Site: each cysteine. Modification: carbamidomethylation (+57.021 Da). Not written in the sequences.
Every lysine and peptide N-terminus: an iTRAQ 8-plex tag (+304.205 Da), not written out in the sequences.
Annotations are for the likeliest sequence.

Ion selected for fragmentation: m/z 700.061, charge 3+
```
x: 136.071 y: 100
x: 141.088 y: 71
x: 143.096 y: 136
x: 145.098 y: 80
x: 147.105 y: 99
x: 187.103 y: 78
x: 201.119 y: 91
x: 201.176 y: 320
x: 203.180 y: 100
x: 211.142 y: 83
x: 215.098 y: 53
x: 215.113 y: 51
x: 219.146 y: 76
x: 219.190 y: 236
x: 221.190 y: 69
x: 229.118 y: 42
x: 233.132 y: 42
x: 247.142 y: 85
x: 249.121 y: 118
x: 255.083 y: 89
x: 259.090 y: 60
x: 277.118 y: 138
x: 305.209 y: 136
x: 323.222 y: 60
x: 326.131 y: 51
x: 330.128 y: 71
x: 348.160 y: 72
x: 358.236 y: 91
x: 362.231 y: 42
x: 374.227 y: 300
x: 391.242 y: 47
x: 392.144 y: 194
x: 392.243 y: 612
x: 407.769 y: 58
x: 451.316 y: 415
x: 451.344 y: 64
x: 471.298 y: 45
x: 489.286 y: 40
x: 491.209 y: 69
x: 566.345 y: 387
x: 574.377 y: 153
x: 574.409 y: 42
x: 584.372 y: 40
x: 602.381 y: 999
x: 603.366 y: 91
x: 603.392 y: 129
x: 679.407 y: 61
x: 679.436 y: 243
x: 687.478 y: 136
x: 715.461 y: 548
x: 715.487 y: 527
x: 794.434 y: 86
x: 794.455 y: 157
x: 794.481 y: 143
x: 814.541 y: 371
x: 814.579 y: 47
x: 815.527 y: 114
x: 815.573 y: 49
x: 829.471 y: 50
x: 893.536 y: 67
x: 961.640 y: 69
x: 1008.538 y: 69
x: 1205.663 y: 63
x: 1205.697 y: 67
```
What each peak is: 211.142: int PI, 229.118: int DL, 247.142: int VF, 249.121: int FE-CO, 277.118: int FE, 330.128: int DVD, 392.144: int FED, 392.243: b1, 451.316: y1, 566.345: y2, 574.377: a3, 584.372: b3-H2O, 602.381: b3, 679.436: y3, 715.461: b4, 794.455: y4, 814.541: b5, 893.536: y5, 1008.538: y6, 1205.663: b8
Suggested sequence: SPIIVFEDVDLDK, 0.99
Modifications: only the fixed ones | Intensity explained: 52% | Bond coverage: 10 of 12 | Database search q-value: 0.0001 | Order not shown by the fragments: P2-I3, F6-E7

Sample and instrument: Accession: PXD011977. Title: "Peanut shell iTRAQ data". Derived from Arachis hypogaea. Recorded for this sample: run type: fraction series; material: shell; extract: high-pH reversed-phase peptide fraction; itraq channels: mixed treatment conditions. The proteins were cleaved with trypsin. Mass spectrometer used: TripleTOF 5600.